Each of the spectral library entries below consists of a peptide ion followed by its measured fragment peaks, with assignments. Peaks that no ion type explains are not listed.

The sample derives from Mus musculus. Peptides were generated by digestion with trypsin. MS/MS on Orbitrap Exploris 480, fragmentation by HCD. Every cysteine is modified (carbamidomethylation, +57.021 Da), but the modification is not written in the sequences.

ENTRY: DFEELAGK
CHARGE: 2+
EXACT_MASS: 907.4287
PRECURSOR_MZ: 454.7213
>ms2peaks
mz 120.08, rel_int 54, id immonium F
mz 129.10, rel_int 35, id y1-H2O
mz 130.09, rel_int 10, id y1-NH3
mz 147.11, rel_int 19, id y1
mz 186.12, rel_int 5, id y2-H2O
mz 204.13, rel_int 26, id y2
mz 235.11, rel_int 100, id a2
mz 241.08, rel_int 3, id int(EE-H2O)
mz 245.09, rel_int 4, id b2-H2O
mz 259.09, rel_int 12, id int(EE)
mz 263.10, rel_int 9, id b2
mz 275.17, rel_int 27, id y3
mz 277.12, rel_int 3, id int(FE)
mz 354.17, rel_int 6, id int(EEL-H2O)
mz 372.18, rel_int 6, id int(EEL)
mz 388.26, rel_int 12, id y4
mz 499.29, rel_int 6, id y5-H2O
mz 517.30, rel_int 13, id y5
mz 628.33, rel_int 11, id y6-H2O
mz 646.34, rel_int 29, id y6
Est. probability: 0.99